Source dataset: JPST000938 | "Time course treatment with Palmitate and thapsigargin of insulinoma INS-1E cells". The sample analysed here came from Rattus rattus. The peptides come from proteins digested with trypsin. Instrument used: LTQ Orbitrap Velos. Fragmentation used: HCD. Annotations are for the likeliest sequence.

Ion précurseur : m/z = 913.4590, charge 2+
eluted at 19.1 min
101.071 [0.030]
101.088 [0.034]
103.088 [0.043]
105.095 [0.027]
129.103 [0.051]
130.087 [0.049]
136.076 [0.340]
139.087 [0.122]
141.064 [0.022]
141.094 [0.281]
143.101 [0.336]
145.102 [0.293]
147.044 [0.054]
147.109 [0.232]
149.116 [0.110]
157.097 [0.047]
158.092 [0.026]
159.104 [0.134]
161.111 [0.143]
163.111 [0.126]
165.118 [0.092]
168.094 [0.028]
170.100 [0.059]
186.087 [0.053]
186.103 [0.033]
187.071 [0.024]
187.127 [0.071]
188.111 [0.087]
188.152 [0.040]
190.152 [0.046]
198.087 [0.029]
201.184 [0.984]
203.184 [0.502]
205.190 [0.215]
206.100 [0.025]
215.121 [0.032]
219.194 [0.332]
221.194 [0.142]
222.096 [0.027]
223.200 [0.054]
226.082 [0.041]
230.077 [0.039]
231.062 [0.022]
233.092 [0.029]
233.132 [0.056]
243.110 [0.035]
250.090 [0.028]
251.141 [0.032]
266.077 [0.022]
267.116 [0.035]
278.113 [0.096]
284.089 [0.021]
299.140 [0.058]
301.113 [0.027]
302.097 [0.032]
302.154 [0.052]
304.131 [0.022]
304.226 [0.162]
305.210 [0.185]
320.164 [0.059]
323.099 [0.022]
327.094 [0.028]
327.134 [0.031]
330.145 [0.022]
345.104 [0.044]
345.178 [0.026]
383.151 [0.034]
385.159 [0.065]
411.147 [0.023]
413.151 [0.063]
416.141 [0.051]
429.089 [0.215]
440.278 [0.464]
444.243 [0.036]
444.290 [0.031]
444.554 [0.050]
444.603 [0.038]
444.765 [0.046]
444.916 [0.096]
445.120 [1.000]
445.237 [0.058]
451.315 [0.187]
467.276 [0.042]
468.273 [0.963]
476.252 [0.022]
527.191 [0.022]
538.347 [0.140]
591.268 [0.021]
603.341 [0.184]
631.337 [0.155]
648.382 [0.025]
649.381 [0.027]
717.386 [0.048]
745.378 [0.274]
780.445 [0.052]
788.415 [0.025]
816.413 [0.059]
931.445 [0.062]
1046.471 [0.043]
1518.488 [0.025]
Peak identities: [(451.32, "y1 +K[+304.2054]"), (538.35, "y2 +S"), (780.45, "y4 +NQ"), (468.27, "b1 +[+304.2054]-Y"), (631.34, "b2 +Y"), (745.38, "b3 +N"), (816.41, "b4 +A"), (931.45, "b5 +D"), (1046.47, "b6 +D"), (649.38, "y3-NH3"), (440.28, "a1"), (603.34, "a2"), (717.39, "a3"), (788.42, "a4"), (301.11, "internal-NAD"), (302.10, "internal-ADD"), (330.15, "internal-NQS"), (345.10, "internal-DDN"), (416.14, "internal-NADD"), (101.07, "imm. Q"), (136.08, "imm. Y"), (305.21, "intact tag")]
Top hit: [+304.2054]-YYNADDNQSK[+304.2054]
Match confidence: 99%
PTMs: an iTRAQ 8-plex tag on the N-terminus and an iTRAQ 8-plex tag on K10 | Molecular formula: C65[13C]14H120N20[15N]2O27 | Cleavages seen: 8 of 9 | From protein: Nuclear receptor coactivator 7 (Ncoa7, F1LWN1) | Neutral mass: 1824.903 Da | Stretches of unproven order: N7-Q8